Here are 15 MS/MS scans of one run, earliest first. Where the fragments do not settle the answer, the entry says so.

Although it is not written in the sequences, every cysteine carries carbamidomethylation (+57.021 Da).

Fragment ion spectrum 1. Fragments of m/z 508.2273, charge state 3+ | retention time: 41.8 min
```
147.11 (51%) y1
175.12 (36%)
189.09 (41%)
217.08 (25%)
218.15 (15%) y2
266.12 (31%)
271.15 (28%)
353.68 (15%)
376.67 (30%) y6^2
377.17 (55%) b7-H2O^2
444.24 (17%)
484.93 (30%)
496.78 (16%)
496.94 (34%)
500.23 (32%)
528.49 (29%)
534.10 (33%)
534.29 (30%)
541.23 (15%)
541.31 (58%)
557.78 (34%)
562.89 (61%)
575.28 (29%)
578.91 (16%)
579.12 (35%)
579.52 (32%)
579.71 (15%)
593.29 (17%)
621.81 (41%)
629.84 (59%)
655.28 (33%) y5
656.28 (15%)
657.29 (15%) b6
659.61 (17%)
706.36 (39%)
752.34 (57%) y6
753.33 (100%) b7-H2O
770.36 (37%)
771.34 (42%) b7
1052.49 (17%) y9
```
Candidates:
1) FAN[+0.9840]HSVNPNCYAK (prob. 0.90)
2) FANHSVN[+0.9840]PNCYAK (prob. 0.05)
The fragments leave the site open.
Calculated mass: 1521.6671 Da
Share of listed intensity explained: 31%

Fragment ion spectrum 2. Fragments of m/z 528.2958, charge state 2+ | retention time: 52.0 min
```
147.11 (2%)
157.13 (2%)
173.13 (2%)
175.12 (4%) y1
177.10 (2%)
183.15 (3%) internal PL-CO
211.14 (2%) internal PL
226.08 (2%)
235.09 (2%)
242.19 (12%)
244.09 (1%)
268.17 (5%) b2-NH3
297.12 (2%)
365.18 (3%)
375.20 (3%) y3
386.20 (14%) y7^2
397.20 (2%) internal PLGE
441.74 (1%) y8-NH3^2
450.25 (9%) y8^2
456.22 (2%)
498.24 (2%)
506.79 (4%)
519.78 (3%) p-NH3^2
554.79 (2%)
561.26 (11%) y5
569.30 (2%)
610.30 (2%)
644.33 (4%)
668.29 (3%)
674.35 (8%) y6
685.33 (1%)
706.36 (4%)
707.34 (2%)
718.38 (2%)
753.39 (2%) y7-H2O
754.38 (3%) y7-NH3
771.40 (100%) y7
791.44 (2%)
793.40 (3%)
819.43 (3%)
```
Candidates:
1) [+43.0058]-LKPLGEAER (prob. 0.99)
Calculated mass: 1054.5771 Da
Share of listed intensity explained: 72%
Protein's organism: Homo sapiens

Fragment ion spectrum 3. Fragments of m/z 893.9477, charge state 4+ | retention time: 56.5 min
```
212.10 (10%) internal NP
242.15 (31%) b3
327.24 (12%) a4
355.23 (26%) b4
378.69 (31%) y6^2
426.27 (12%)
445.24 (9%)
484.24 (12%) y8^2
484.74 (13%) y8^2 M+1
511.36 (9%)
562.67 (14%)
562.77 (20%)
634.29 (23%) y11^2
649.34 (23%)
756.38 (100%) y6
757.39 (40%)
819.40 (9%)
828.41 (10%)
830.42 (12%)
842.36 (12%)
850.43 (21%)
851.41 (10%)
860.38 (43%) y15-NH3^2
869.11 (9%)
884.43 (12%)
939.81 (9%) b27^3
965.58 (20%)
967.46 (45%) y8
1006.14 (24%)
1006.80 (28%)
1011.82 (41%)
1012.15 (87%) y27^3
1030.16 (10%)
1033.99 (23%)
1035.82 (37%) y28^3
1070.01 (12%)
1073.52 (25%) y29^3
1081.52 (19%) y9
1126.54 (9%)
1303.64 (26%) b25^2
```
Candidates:
1) AGLLLAPGHQ[+0.9840]GPQRPVKDEPQDGENPNPPNWSR (prob. 0.30)
2) AGLLLAPGHQGPQ[+0.9840]RPVKDEPQDGENPNPPNWSR (prob. 0.25)
3) AGLLLAPGHQGPQRPVKDEPQ[+0.9840]DGENPNPPNWSR (prob. 0.25)
4) AGLLLAPGHQGPQRPVKDEPQDGENPNPPNWSR via the M+1 peak (prob. 0.05)
5) anything else (prob. 0.15)
Protein's organism: Homo sapiens

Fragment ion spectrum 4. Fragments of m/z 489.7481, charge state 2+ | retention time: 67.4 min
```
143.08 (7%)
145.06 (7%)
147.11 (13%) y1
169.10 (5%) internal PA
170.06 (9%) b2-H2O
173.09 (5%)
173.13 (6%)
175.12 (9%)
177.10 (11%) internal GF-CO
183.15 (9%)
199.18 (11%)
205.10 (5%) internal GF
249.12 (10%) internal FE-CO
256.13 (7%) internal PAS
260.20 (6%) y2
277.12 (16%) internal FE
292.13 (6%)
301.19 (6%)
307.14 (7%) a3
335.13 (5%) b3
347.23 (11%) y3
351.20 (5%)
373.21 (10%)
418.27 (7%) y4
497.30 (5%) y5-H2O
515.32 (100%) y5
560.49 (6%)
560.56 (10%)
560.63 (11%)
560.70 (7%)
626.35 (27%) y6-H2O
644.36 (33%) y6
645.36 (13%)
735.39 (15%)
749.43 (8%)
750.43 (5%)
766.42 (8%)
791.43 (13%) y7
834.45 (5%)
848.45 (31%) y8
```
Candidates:
1) [+43.0058]-SGFEPASLK (prob. 0.99)
Calculated mass: 977.4818 Da
Share of listed intensity explained: 65%
Protein's organism: Homo sapiens

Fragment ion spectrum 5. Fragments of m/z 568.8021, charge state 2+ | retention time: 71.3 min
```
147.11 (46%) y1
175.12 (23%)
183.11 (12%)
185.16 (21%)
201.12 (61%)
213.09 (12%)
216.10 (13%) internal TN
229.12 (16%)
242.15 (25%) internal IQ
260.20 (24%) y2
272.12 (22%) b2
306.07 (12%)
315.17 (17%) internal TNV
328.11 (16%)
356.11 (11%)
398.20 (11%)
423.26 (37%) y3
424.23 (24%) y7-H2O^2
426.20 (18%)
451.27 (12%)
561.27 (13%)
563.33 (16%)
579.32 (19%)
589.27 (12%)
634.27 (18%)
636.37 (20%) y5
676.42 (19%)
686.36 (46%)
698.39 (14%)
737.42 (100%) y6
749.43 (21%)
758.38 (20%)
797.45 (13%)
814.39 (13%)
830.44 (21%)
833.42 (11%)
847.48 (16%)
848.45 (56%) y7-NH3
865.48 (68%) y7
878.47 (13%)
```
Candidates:
1) [+43.0058]-DIQTNVYIK (prob. 0.99)
Calculated mass: 1135.5873 Da
Share of listed intensity explained: 47%
Protein's organism: Homo sapiens

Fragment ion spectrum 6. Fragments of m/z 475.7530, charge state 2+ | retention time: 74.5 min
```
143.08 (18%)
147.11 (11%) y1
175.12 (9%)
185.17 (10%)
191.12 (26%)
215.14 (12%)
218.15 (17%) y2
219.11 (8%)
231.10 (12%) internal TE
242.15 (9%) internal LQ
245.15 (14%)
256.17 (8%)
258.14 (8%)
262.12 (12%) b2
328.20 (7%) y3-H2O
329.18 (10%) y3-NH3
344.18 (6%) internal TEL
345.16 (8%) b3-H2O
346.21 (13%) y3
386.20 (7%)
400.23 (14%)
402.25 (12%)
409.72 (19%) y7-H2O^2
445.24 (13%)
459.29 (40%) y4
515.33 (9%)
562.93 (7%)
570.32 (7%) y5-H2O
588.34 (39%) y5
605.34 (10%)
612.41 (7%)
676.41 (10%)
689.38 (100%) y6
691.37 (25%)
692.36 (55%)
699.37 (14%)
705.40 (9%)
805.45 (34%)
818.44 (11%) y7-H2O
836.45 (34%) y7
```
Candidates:
1) [+43.0058]-AFTELQAK (prob. 0.99)
Calculated mass: 949.4869 Da
Share of listed intensity explained: 51%
Protein's organism: Homo sapiens

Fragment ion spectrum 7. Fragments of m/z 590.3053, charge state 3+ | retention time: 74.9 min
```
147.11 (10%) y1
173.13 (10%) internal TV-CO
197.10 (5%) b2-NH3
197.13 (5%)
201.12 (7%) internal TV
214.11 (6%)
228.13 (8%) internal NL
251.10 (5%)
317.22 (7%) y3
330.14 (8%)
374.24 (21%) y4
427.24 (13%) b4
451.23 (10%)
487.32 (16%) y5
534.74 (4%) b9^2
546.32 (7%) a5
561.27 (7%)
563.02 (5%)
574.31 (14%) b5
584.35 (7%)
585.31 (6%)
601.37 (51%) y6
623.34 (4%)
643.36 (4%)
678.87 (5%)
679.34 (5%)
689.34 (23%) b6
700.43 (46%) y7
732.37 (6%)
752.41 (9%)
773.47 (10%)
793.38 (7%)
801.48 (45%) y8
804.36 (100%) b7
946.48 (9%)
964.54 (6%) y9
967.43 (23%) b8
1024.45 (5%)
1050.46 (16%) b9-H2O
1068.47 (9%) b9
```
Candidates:
1) GRVNFDDYTVNLGGLK via the M+1 peak (prob. 0.90)
Calculated mass: 1766.8951 Da
Share of listed intensity explained: 78%
Protein's organism: Homo sapiens

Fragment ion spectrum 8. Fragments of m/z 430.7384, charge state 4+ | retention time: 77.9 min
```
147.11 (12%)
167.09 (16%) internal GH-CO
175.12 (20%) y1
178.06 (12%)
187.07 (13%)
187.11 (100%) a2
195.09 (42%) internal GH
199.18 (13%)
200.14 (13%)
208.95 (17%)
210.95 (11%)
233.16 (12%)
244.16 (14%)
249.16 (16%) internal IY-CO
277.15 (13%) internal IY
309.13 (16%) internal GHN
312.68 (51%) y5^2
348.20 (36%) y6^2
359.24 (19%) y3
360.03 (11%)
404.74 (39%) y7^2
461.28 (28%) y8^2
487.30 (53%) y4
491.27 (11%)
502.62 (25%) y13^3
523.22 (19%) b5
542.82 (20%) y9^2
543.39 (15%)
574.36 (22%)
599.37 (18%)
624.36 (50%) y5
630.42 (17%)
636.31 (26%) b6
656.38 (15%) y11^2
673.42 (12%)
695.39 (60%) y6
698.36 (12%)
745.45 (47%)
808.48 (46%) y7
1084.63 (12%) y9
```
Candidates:
1) DVGHNIYILAHQLAR (prob. 0.80)
2) N[+0.9840]VGHNIYILAHQLAR (prob. 0.05)
The fragments do not clearly separate these candidates.

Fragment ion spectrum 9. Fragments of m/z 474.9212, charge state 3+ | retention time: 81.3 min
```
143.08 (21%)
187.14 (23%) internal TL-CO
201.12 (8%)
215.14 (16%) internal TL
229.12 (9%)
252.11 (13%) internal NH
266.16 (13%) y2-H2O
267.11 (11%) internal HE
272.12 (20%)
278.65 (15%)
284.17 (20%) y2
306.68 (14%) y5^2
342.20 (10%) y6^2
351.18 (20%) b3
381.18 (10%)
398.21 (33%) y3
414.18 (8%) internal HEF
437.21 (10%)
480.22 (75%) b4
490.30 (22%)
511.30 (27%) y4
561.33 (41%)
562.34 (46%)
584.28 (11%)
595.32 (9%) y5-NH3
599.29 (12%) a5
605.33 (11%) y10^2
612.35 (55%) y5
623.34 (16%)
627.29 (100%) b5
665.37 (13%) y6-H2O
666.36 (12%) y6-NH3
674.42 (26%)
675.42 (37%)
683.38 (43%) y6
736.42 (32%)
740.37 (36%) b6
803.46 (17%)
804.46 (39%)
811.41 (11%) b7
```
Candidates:
1) [+43.0058]-AVHEFLATLNHK (prob. 0.99)
Calculated mass: 1421.7415 Da
Share of listed intensity explained: 61%
Protein's organism: Homo sapiens

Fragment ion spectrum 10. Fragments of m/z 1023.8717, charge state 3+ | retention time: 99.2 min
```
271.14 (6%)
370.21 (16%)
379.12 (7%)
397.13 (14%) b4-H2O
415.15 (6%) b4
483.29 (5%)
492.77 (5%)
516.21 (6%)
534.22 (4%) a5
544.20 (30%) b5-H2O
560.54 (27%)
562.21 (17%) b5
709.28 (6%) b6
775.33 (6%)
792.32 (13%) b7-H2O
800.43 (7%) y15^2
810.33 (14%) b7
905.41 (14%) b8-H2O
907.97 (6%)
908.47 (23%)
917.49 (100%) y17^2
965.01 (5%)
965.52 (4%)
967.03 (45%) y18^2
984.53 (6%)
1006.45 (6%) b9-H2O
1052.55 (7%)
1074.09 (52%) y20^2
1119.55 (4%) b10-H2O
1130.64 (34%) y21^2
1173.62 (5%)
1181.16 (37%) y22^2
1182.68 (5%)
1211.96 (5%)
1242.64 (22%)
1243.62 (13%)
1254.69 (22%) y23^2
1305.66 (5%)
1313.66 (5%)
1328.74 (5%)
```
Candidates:
1) [-17.0265]-QESSFFTLTIVPHGYTEVANIPVARPGR (prob. 0.90)
Calculated mass: 3068.5720 Da
Share of listed intensity explained: 69%
Protein's organism: Homo sapiens

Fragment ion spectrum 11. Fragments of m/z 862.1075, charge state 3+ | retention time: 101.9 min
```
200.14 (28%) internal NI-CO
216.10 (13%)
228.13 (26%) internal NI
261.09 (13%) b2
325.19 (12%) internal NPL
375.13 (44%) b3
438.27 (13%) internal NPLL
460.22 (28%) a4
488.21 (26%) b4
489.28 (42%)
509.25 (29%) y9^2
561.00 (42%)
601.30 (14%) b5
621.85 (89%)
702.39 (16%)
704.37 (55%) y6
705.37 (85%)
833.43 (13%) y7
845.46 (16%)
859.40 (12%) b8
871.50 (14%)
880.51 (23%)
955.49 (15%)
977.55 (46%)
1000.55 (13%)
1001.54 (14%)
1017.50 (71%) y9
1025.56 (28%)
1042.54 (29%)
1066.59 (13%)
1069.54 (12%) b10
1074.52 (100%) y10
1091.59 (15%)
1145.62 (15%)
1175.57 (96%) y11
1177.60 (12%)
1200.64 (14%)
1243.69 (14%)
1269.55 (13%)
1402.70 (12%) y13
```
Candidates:
1) MENILSGNPLLNLTGPSQ[+0.9840]PQANFK (prob. 0.60)
2) MENILSGNPLLNLTGPSQPQ[+0.9840]ANFK (prob. 0.20)
3) MENILSGNPLLNLTGPSQPQAN[+0.9840]FK (prob. 0.15)
The fragments leave the site open.
Protein's organism: Homo sapiens

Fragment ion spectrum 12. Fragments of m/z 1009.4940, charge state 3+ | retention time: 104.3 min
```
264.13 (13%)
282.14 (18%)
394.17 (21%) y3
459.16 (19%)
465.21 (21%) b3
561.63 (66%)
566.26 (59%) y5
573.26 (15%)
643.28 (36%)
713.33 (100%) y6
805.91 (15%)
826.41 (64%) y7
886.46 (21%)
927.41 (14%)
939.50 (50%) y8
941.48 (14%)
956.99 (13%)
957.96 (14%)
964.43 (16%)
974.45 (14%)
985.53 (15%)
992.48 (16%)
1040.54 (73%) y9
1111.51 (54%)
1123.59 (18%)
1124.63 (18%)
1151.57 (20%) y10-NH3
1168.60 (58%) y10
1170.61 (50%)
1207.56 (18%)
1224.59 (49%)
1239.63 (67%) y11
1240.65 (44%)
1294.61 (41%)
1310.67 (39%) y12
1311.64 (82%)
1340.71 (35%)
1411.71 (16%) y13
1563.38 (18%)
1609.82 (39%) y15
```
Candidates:
1) [+42.0106]-M[+15.9949]KFDVFEDFISPTTAAQTLLFTACSK (prob. 0.85)
2) anything else (prob. 0.15)
Calculated mass: 3025.4453 Da
Share of listed intensity explained: 46%
Protein's organism: Homo sapiens

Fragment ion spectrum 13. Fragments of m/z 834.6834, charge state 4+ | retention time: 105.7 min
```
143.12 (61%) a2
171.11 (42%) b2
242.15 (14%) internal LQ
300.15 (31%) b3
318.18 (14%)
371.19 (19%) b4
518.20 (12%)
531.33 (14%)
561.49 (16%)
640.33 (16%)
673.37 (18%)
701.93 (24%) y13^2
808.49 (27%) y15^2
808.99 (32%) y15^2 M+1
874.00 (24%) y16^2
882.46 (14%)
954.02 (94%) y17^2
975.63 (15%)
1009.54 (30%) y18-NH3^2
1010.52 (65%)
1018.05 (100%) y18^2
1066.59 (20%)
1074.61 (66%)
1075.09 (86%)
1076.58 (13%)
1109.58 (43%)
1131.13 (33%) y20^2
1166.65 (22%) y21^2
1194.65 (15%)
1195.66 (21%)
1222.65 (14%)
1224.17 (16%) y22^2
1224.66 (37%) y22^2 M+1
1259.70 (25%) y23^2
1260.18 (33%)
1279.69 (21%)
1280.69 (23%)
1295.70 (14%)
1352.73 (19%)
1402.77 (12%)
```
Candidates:
1) GIEACTNAADALLQCMNVALRPGHDLLLAVK via the M+1 peak (prob. 0.90)
Calculated mass: 3333.6996 Da
Share of listed intensity explained: 52%
Protein's organism: Homo sapiens

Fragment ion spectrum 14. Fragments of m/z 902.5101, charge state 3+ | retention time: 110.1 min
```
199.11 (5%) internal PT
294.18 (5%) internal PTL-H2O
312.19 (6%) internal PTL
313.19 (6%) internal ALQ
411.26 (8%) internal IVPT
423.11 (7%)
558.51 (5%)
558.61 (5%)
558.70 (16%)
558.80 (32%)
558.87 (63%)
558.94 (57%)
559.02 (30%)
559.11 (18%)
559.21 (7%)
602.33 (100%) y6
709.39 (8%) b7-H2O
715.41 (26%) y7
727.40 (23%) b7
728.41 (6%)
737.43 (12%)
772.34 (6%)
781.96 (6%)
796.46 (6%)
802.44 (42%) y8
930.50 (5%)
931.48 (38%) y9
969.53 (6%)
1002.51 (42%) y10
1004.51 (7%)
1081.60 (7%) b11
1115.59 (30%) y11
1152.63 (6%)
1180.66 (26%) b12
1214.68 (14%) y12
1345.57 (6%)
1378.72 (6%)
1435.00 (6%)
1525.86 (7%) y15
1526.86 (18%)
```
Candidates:
1) LTALQAQ[+0.9840]PGSIVPTLVLAESLPGATTR (prob. 0.50)
2) LTALQ[+0.9840]AQPGSIVPTLVLAESLPGATTR (prob. 0.40)
The fragments leave the site open.
Protein's organism: Homo sapiens

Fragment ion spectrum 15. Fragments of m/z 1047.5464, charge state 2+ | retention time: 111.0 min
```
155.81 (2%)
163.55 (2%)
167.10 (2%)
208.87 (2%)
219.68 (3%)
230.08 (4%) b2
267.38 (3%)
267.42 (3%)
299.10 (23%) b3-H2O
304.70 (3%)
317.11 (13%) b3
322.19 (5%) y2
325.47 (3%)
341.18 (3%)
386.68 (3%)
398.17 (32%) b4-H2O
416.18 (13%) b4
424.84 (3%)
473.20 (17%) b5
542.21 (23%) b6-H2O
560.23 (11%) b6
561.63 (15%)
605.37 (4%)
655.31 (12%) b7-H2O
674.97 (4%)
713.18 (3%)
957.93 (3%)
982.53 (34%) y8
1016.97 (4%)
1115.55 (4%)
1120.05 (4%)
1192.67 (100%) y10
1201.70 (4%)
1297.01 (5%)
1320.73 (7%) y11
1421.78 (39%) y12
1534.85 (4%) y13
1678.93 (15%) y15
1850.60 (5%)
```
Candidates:
1) [+43.0058]-GESVGSITQPLPSSYLIFR (prob. 0.99)
Calculated mass: 2093.0793 Da
Share of listed intensity explained: 80%
Protein's organism: Homo sapiens

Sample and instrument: Material from Homo sapiens was analysed. Conditions of this sample: strain: NB4; material: cells; medium: RPMI-1640; method: label-free nanoLC-MS/MS, Q Exactive, Top10 HCD. The protease used was trypsin. The data were collected using HCD fragmentation.